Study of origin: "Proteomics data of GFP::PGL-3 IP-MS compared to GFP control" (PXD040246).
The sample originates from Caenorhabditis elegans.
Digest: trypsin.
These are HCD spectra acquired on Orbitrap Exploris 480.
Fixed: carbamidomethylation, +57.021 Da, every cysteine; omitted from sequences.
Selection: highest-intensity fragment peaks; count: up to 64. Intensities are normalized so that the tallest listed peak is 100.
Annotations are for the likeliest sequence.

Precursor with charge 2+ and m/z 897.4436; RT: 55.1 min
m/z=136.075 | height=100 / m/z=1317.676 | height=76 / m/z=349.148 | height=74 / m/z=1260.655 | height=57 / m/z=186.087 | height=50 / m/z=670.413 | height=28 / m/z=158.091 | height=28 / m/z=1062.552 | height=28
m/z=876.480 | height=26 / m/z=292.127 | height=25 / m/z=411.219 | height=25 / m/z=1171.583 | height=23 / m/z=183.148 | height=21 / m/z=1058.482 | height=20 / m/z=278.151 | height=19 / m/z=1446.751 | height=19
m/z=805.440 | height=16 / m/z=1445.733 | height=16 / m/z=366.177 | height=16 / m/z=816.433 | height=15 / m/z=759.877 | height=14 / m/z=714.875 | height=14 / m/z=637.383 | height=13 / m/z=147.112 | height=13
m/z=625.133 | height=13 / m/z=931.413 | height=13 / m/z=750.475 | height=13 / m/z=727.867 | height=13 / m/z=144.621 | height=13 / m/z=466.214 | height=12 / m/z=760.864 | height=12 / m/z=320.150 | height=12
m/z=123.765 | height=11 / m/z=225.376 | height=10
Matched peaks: 136.075: immonium Y | 147.112: y1 | 158.091: a2 | 186.087: b2 | 278.151: y2 | 292.127: internal YQ | 349.148: b3 | 805.440: y7 | 876.480: y8 | 1062.552: y9 | 1260.655: y11 | 1317.676: y12 | 1445.733: y13
Ranked matches:
#1 NAYQGPTWAETIAIMK: fairly high, 90%
Modifications: none; Calculated mass: 1792.8818 Da; Precursor mass error: -5.1 ppm; Cleavages seen: 9 of 15; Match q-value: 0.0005; Precursor neutral mass: 1792.873 Da; Order not shown by the fragments: N1-A2, P6-T7, E10-I14